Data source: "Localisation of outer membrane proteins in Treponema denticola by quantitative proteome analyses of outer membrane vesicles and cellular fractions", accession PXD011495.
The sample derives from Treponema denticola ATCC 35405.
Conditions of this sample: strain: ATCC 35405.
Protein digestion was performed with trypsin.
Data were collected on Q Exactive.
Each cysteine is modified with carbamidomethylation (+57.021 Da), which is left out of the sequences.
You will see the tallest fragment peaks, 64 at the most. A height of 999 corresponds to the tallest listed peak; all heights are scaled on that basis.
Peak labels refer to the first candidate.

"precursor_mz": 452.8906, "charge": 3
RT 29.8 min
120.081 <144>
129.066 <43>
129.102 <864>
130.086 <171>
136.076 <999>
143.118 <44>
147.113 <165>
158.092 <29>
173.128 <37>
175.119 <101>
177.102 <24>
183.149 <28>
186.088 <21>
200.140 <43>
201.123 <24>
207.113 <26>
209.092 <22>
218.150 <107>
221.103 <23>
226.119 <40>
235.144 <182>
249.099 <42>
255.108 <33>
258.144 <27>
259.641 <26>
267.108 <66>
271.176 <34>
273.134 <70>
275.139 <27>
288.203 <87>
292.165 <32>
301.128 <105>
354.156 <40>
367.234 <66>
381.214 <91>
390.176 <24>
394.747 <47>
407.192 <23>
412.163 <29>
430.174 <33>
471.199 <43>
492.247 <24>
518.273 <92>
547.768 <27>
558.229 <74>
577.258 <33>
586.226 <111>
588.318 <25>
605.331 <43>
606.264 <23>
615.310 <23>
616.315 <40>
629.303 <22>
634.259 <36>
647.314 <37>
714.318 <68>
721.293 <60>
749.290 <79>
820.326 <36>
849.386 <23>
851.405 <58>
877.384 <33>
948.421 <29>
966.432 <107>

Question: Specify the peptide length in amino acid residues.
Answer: 11 residues.

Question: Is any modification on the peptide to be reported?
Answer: No, none to report.

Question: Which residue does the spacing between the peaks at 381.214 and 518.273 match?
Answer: Gap 137.059: histidine (H), residue mass 137.059.

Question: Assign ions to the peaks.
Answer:
m/z 147.11: y1
m/z 218.15: y2
m/z 381.21: y3
m/z 518.27: y4
m/z 259.64: y4²⁺
m/z 647.31: y5
m/z 851.41: y7
m/z 966.43: y8
m/z 547.77: y9²⁺
m/z 629.30: y10²⁺
m/z 129.10: y1-H2O
m/z 130.09: y1-NH3
m/z 200.14: y2-H2O
m/z 201.12: y2-NH3
m/z 948.42: y8-H2O
m/z 235.14: a2
m/z 249.10: EH-H2O internal
m/z 267.11: EH internal
m/z 273.13: HY-CO internal
m/z 292.17: YK internal
m/z 301.13: HY internal
m/z 407.19: YKD internal
m/z 412.16: EHY-H2O internal
m/z 430.17: EHY internal
m/z 471.20: GFEH internal
m/z 120.08: immonium F
m/z 136.08: immonium Y

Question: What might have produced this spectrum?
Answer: VYKDGFEHYAK [confident, 99%]

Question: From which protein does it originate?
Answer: DNA gyrase subunit B (gyrB, O87545), residues 134 to 144.